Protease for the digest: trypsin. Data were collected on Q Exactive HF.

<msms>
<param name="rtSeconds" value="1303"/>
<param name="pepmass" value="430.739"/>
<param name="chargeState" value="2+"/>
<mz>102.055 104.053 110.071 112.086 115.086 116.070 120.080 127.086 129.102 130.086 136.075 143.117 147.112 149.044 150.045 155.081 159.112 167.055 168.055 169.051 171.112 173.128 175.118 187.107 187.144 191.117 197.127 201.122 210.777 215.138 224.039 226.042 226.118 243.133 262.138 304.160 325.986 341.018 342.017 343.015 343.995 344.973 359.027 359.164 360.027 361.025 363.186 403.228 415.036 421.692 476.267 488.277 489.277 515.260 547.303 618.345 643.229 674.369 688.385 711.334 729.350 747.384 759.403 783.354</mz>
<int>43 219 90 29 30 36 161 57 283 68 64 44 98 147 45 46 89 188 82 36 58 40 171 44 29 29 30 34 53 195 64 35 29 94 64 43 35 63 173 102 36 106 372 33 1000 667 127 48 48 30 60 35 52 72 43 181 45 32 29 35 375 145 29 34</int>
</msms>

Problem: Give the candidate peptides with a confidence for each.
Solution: IEAAITDK
Posterior probability: 99%

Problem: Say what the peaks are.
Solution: y1-H2O 129.102; a2 215.138; y6 618.345; y7 747.384; y3 363.186; y1 147.112; b2 243.133; y1-NH3 130.086; y2 262.138; y4 476.267; y5 547.303; imm E 102.055

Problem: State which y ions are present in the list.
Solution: y1, y2, y3, y4, y5, y6 and y7.